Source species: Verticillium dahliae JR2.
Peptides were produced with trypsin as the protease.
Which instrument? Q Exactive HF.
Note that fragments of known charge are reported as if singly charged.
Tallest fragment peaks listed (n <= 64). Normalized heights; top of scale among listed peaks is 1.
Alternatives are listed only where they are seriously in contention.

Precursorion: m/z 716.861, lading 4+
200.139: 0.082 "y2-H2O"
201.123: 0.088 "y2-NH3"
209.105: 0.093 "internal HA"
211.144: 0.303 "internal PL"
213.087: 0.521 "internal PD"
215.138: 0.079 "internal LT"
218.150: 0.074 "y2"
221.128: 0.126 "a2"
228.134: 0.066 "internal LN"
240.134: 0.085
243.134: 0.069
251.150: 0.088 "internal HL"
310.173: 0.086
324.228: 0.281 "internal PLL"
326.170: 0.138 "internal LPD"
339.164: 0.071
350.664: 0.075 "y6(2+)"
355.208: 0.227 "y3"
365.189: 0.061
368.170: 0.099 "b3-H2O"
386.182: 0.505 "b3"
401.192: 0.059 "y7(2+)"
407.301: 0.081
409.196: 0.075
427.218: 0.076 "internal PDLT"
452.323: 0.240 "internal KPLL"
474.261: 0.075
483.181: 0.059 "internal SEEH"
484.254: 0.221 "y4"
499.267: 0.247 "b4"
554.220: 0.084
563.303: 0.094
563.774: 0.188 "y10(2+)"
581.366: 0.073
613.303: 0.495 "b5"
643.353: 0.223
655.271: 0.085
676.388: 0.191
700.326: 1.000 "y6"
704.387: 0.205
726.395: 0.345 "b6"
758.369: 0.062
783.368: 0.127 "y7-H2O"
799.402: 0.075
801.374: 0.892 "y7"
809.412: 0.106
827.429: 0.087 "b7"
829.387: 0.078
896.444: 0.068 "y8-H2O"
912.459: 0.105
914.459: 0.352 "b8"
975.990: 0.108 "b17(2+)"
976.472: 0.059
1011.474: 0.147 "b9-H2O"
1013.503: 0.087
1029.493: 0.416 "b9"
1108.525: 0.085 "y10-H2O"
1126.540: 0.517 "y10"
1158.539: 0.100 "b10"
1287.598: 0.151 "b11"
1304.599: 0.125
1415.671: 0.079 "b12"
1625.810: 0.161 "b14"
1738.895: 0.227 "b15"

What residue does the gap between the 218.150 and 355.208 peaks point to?
The spacing comes out at 137.058. That corresponds to histidine (H), residue mass 137.059.

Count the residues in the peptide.
Residues: 25.

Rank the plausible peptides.
TFHLNLTSDEEKPLLPDLTSEEHAK
Reliability: very high